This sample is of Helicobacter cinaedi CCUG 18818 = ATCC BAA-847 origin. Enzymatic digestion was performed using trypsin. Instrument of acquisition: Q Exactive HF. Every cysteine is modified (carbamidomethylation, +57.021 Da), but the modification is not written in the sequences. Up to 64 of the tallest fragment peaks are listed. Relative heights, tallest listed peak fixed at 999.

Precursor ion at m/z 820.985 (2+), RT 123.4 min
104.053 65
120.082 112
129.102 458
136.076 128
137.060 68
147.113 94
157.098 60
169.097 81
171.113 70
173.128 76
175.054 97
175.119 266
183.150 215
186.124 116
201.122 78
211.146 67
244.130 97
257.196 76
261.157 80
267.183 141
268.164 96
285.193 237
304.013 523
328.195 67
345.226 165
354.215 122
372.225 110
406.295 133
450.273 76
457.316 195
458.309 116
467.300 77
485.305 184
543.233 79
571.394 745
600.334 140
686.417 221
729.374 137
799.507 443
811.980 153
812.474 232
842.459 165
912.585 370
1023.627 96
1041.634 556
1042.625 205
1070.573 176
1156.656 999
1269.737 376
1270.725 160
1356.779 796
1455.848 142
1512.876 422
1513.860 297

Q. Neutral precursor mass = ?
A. Subtract 1.00728 from the m/z and multiply the result by 2: 1639.955 Da.

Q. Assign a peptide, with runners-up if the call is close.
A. KGVSIDEILDLLAVR
Estimated confidence: 0.99
Alternative assignments: none

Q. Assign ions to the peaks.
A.
ion	m/z
int(GV-CO)	129.102
int(GV)	157.098
b2-NH3	169.097
int(AV)	171.113
int(SI-CO)	173.128
y1	175.119
b2	186.124
int(SI)	201.122
int(GVS)	244.130
a3	257.196
b3-H2O	267.183
b3-NH3	268.164
b3	285.193
y3-NH3	328.195
y3	345.226
b4-H2O	354.215
b4	372.225
a5	457.316
y4	458.309
b5-H2O	467.300
b5	485.305
y5	571.394
b6	600.334
y6	686.417
b7	729.374
y7	799.507
precursor-H2O++	811.980
precursor-NH3++	812.474
b8	842.459
y8	912.585
y9-H2O	1023.627
y9	1041.634
b10	1070.573
y10	1156.656
y11	1269.737
y12	1356.779
y13	1455.848
y14	1512.876